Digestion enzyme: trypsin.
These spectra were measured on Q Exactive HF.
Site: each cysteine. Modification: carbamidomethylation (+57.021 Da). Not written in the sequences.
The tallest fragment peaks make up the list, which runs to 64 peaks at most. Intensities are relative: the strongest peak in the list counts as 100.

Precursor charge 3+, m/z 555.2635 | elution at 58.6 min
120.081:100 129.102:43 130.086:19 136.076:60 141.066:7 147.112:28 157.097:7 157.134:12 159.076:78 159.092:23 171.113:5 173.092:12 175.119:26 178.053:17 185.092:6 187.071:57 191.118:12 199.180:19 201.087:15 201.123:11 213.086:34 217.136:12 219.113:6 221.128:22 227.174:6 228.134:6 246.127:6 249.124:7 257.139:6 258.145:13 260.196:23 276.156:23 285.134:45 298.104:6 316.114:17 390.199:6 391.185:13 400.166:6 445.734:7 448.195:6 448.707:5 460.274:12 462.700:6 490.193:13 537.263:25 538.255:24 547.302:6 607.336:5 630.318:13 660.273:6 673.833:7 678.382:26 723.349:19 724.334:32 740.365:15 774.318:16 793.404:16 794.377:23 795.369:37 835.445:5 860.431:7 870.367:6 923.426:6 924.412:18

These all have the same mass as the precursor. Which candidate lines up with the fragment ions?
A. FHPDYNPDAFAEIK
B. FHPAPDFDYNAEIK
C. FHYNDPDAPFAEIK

FHPDYNPDAFAEIK, listed as A. Matched b and y fragment ions: 10 for A, 4 for B and 8 for C.

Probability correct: 99%
Assignments:
120.081	imm(F)
129.102	y1-18
130.086	y1-17
136.076	imm(Y)
147.112	y1
257.139	a2
260.196	y2
285.134	b2
445.734	y8^2+
460.274	y4
490.193	PDYN internal
607.336	y5
660.273	b5
678.382	y6
774.318	b6
793.404	y7